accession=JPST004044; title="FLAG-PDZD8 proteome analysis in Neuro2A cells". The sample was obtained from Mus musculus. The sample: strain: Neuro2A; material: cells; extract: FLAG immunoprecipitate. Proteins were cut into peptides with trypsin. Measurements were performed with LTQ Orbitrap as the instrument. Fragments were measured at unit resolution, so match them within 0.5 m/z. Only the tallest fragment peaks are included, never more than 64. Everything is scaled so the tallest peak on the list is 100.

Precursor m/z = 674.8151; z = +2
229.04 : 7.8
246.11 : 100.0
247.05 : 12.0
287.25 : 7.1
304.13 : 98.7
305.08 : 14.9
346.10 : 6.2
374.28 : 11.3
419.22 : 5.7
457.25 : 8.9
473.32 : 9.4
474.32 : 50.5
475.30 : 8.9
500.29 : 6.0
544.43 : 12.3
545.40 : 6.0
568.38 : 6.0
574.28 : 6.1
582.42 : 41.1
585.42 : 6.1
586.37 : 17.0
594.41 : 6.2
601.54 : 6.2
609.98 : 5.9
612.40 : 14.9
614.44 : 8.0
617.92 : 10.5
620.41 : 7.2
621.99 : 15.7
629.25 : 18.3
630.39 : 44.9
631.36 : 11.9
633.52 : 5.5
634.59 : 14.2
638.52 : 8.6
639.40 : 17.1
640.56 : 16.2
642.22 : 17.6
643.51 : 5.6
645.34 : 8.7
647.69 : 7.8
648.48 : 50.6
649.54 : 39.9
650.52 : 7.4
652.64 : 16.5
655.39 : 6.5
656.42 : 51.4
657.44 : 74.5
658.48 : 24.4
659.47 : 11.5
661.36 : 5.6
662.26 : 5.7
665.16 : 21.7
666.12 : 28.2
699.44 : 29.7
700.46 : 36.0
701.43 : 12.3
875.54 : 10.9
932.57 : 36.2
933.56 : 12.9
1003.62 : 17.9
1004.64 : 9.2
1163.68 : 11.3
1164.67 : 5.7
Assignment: [Carbamidomethyl]-GAC[Carbamidomethyl]AGSEDAVKAR
Confidence in the match: likely, 80%
Could also be: -
Interpreted peaks: y2 246.11, b5 474.32, y11++ 582.42, y9 932.57, parent-H2O++ 666.12, y10 1003.62, y9 isotope 933.56, y5 544.43, y11 1163.68, y3 374.28, y8 875.54, y12++ 617.92, y4 473.32, y10 isotope 1004.64, b5 isotope 475.30, b3 346.10, y5 isotope 545.40, y11 isotope 1164.67, a7 662.26